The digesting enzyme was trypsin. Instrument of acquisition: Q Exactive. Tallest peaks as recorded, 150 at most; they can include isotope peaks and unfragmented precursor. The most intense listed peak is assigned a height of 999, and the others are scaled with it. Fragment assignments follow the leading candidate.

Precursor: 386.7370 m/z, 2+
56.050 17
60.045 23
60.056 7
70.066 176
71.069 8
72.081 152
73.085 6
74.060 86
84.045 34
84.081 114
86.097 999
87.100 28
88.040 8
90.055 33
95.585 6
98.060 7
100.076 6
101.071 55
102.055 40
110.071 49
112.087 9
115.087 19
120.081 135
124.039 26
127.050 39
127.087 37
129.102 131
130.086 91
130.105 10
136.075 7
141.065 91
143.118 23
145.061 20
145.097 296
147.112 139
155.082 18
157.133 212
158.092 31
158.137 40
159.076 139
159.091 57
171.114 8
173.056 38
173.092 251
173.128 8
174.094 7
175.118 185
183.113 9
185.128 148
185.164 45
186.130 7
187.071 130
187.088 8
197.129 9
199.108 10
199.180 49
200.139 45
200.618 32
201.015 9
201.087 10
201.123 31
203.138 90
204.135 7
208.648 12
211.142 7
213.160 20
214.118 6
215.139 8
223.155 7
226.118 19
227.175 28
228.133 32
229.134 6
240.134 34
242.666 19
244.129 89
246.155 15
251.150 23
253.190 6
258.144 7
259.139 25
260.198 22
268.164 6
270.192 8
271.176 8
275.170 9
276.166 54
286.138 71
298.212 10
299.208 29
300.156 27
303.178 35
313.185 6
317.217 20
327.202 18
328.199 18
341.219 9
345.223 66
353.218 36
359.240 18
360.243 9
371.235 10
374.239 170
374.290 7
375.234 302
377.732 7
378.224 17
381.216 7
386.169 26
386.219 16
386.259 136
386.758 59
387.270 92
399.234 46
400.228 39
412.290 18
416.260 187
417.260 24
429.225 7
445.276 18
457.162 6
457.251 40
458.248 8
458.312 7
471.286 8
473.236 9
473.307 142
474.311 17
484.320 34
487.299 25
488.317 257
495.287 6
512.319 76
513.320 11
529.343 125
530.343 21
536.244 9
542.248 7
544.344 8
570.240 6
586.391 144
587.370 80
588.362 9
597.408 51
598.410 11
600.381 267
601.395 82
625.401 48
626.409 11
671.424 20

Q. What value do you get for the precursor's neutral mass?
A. By the relation M = (m/z − 1.00728) × 2, M is 771.459 Da.

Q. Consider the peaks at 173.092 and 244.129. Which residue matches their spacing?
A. Peak-to-peak difference 71.037; matches alanine (A), residue mass 71.037.

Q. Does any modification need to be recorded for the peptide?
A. No.

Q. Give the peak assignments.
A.
m/z 175.118: y1
m/z 345.223: y3
m/z 416.260: y4
m/z 529.343: y5
m/z 600.381: y6
m/z 671.424: y7
m/z 173.092: b2
m/z 244.129: b3
m/z 158.092: y1-NH3
m/z 270.192: y2-H2O
m/z 271.176: y2-NH3
m/z 328.199: y3-NH3
m/z 399.234: y4-NH3
m/z 512.319: y5-NH3
m/z 155.082: b2-H2O
m/z 226.118: b3-H2O
m/z 74.060: a1
m/z 145.097: a2
m/z 377.732: precursor-H2O(2+)
m/z 378.224: precursor-NH3(2+)
m/z 313.185: internal ALAG
m/z 327.202: internal AALA
m/z 86.097: Imm-L/I
m/z 112.087: Imm-R-NH3
m/z 87.100: Imm-L/I iso1
m/z 174.094: b2 iso1
m/z 417.260: y4 iso1
m/z 513.320: y5-NH3 iso1
m/z 530.343: y5 iso1

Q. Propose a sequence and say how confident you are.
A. TAALAGLR (very strong)

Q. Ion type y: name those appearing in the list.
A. y1, y3, y4, y5, y6 and y7.

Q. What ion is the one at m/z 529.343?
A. Peak at m/z 529.343, assigned y5: the last 5 residues (LAGLR), charge 1+.

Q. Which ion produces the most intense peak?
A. The peak at m/z 86.097 is Imm-L/I: the immonium ion of leucine or isoleucine.